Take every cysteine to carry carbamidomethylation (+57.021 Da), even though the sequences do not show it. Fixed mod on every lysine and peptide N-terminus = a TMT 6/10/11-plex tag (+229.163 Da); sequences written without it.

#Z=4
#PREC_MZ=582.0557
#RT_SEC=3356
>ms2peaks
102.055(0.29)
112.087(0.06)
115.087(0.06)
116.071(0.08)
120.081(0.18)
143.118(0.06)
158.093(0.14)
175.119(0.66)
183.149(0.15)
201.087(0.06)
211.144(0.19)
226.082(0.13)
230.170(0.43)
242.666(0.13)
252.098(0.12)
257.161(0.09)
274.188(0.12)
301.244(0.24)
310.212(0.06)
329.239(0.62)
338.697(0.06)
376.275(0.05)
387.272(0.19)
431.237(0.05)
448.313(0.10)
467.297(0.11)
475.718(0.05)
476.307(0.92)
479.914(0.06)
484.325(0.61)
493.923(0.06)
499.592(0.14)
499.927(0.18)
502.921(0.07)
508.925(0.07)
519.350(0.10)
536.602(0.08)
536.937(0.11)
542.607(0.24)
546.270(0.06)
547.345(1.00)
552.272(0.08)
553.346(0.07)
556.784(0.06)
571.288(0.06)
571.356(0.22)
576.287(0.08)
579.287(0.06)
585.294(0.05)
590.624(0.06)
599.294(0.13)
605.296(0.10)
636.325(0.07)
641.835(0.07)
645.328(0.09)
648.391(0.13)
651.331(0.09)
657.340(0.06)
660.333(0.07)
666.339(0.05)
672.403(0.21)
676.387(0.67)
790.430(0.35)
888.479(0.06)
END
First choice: VFAENAAGLSLPSETSPLVR and a calcium ion in place of two protons (+37.947 Da), position not fixed by the fragments
P(correct): 90%
Competing matches: n/a
Organism: Mus musculus
Measured neutral mass: 2324.194 Da
Fragment ions: 102.055 [imm. E], 112.087 [imm. R-NH3], 120.081 [imm. F], 158.093 [y1-NH3], 175.119 [y1], 183.149 [internal LP-CO], 201.087 [internal AE], 211.144 [internal LP], 230.170 [intact tag], 242.666 [y4 2+], 257.161 [y2-NH3], 274.188 [y2], 301.244 [a1], 310.212 [internal PLV], 329.239 [b1], 387.272 [y3], 448.313 [a2], 467.297 [y4-NH3], 476.307 [b2], 484.325 [y4], 519.350 [a3], 547.345 [b3], 553.346 [y5-H2O], 571.356 [y5], 648.391 [a4], 660.333 [y12-NH3 2+], 672.403 [y6], 676.387 [b4], 790.430 [b5]

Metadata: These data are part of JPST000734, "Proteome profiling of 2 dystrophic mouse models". Sample origin: Mus musculus. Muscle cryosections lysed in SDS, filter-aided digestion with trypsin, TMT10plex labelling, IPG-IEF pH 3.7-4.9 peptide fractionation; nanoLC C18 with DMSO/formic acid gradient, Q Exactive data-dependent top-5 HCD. Sample details: strain: C57BL/6 background; material: tibialis anterior muscle; health: mixed: healthy and Duchenne muscular dystrophy models; time: 16 weeks of age; multiplexed genotypes: wild type, mdx, mdx52 (3 mice each); fraction: IEF fraction 49. enzyme=trypsin. The instrument in this experiment was Q Exactive; ions were fragmented by HCD.